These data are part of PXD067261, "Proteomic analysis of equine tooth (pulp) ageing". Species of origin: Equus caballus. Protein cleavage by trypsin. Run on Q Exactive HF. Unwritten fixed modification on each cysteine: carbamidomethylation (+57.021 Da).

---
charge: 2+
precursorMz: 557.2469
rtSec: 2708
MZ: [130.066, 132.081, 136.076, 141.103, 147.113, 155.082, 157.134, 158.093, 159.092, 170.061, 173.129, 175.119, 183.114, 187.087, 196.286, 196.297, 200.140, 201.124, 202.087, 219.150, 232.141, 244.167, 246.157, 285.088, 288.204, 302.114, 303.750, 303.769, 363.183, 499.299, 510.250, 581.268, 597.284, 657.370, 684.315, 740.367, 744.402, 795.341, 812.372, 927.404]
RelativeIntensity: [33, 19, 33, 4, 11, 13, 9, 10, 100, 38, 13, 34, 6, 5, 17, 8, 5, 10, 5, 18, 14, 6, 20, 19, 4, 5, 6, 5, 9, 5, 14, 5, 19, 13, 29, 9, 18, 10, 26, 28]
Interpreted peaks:
y1-NH3 158.093
imm. W 159.092
y1 175.119
y2 232.141
b2 302.114
y3 363.183
y4 510.250
y5 597.284
y6 684.315
y7-NH3 795.341
y7 812.372
y8 927.404
Candidates: {"WDQSSFMGR": 0.99}
Modifications: none; Calculated monoisotopic mass: 1112.4709 Da; Explained intensity: 45%; Protein: Sidoreflexin (SFXN3, A0A3Q2LUC2); Location: 48-56; Order taken from the database: none